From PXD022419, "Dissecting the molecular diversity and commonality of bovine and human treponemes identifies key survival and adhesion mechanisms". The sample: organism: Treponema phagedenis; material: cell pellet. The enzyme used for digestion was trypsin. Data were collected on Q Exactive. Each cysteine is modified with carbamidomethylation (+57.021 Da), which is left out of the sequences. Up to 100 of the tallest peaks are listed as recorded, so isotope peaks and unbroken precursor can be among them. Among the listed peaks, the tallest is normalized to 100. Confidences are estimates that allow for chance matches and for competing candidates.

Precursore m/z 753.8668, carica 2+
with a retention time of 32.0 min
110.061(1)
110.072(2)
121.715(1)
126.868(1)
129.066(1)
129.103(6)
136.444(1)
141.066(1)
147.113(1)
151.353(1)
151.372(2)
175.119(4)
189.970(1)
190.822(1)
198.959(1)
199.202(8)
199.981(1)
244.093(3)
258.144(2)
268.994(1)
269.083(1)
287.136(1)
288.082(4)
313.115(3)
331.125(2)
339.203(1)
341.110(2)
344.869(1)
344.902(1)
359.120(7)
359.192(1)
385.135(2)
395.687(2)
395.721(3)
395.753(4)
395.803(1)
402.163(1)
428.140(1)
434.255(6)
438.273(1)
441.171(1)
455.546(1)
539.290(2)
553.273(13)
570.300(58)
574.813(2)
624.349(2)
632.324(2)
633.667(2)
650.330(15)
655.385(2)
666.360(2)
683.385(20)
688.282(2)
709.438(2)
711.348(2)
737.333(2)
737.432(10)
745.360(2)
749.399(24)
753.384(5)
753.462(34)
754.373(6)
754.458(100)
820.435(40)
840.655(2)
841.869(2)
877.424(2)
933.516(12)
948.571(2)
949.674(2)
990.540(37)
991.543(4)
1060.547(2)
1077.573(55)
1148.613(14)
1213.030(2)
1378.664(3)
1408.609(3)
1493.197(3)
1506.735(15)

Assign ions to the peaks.
y1 (175.119) | y3 (434.255) | y5 (650.330) | y6 (749.399) | y7 (820.435) | y8 (933.516) | y9 (990.540) | y10 (1077.573) | y10 2+ (539.290) | y11 (1148.613) | y11 2+ (574.813) | y12 2+ (632.324) | y13 (1378.664) | b2 (129.066) | b3 (244.093) | b4 (359.120) | y10-NH3 (1060.547) | b4-H2O (341.110) | a4 (331.125) | internal EK (258.144) | internal GDD (288.082) | y9 13C (991.543)

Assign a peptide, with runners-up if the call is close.
AGDDASGLAVSEKMR
Confidence in the match: 0.99

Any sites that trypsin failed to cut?
The count is 1, after K13.

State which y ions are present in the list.
y1, y3, y5, y6, y7, y8, y9, y10, y11, y12 and y13.

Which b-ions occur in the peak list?
b2, b3 and b4.